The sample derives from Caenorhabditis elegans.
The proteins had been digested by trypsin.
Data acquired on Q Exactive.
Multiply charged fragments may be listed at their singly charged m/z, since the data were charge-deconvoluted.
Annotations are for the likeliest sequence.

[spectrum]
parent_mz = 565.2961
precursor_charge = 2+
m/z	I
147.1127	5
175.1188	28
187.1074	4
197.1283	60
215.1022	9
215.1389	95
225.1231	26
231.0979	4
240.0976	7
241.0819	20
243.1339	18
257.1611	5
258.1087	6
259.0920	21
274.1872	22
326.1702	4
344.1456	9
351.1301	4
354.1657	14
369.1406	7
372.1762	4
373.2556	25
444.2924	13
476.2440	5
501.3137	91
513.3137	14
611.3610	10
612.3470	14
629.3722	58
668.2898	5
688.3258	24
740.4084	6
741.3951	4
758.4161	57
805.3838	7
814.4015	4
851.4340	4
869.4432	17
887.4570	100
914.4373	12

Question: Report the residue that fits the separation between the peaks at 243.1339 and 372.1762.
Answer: A difference of 129.0423 is observed; it matches glutamate (E), residue mass 129.0426.

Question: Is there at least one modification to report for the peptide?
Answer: None to report.

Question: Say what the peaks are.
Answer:
y1+ +R: 175.1188
y2+ +V: 274.1872
y3+ +V: 373.2556
y4+ +A: 444.2924
y5+ +G: 501.3137
y6+ +Q: 629.3722
y7+ +E: 758.4161
y8+ +E: 887.4570
b2+ +EI: 243.1339
b3+ +E: 372.1762
y2-NH3+: 257.1611
y6-NH3+: 612.3470
y7-H2O+: 740.4084
y7-NH3+: 741.3951
y8-H2O+: 869.4432
b2-H2O+: 225.1231
b3-H2O+: 354.1657
b6-H2O+: 668.2898
a2+: 215.1389
internal-EE-CO: 231.0979
internal-EQ-H2O: 240.0976
internal-EE-H2O: 241.0819
internal-EQ: 258.1087
internal-EE: 259.0920

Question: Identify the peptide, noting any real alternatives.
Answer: EIEEQGAVVR
Assignment confidence: firm, 99%

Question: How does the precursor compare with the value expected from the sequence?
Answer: Calc. m/z 565.2960, error +0.1 ppm.

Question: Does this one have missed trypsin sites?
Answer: There are none.

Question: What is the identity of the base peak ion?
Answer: The identity of the m/z 887.4570 peak is y8+: the last 8 residues (EEQGAVVR), charge 1+.

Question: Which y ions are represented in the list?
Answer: y1, y2, y3, y4, y5, y6, y7 and y8.